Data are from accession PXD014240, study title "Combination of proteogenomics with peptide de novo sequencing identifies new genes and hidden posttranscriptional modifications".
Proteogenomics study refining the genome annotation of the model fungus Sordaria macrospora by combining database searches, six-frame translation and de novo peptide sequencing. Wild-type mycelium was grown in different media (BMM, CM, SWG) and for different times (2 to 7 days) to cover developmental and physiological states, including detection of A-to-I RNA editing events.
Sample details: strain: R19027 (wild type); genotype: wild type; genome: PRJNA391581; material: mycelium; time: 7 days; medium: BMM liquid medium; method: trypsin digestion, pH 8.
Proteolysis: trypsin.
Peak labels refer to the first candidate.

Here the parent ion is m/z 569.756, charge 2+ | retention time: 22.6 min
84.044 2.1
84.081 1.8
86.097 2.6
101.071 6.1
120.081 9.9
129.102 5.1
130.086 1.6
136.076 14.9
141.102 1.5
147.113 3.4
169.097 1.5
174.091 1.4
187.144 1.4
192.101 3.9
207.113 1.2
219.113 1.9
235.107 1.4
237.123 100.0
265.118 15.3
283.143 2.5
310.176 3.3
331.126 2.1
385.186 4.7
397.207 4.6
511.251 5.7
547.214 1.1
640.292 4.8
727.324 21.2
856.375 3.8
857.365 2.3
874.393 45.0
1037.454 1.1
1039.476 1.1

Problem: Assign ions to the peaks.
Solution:
y1 +K: 147.113
y2 +Y: 310.176
y3 +S: 397.207
y4 +N: 511.251
y5 +E: 640.292
y6 +S: 727.324
y7 +F: 874.393
y8 +Y: 1037.454
b2 +TY: 265.118
y1-H2O: 129.102
y1-NH3: 130.086
y7-H2O: 856.375
y7-NH3: 857.365
a2: 237.123
FS-CO internal: 207.113
FS internal: 235.107
SEN internal: 331.126
imm(E-H2O): 84.044
imm(K-NH3): 84.081
imm(F): 120.081
imm(Y): 136.076

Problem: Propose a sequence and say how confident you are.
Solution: {"TYFSENSYK": "almost certain"}

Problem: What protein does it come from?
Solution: C2H2-type domain-containing protein (SMACR_01085, A0A8S8ZZ38), residues 100 to 108.

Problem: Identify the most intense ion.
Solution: m/z 237.123 is a2: the first 2 residues (TY), charge 1+, minus CO.